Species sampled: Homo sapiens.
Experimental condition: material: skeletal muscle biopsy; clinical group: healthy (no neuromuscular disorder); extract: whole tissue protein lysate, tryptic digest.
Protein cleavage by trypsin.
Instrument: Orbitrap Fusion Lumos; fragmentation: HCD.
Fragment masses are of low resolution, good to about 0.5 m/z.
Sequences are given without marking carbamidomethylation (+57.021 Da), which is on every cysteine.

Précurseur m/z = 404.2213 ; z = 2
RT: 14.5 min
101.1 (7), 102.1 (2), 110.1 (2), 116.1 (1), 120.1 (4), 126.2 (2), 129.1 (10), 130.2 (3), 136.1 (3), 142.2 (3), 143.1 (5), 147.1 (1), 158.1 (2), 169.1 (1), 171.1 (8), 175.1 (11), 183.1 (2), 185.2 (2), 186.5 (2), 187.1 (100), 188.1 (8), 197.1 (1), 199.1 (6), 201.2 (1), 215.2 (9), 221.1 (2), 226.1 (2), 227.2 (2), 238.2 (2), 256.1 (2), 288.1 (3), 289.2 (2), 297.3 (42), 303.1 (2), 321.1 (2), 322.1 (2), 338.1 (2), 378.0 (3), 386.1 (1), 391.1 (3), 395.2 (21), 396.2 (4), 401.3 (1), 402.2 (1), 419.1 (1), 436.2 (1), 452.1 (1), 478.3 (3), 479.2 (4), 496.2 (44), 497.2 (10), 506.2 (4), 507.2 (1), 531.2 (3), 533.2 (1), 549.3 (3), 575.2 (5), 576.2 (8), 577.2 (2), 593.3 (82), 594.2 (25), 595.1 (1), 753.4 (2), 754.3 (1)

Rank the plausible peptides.
TLPTGYR
How sure: very high

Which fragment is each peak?
175.1: y1+ +R; 496.2: y4+ +TGY; 593.3: y5+ +P; 297.3: y5++; 215.2: b2+ +TL; 158.1: y1-NH3+; 478.3: y4-H2O+; 479.2: y4-NH3+; 575.2: y5-H2O+; 576.2: y5-NH3+; 187.1: a2+; 136.1: Imm-Y; 497.2: y4+ iso1; 577.2: y5-NH3+ iso1; 594.2: y5+ iso1

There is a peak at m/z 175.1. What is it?
It is y1+ at m/z 175.1: the last residue (R), charge 1+.

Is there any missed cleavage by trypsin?
No.

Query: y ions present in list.
y1, y4 and y5.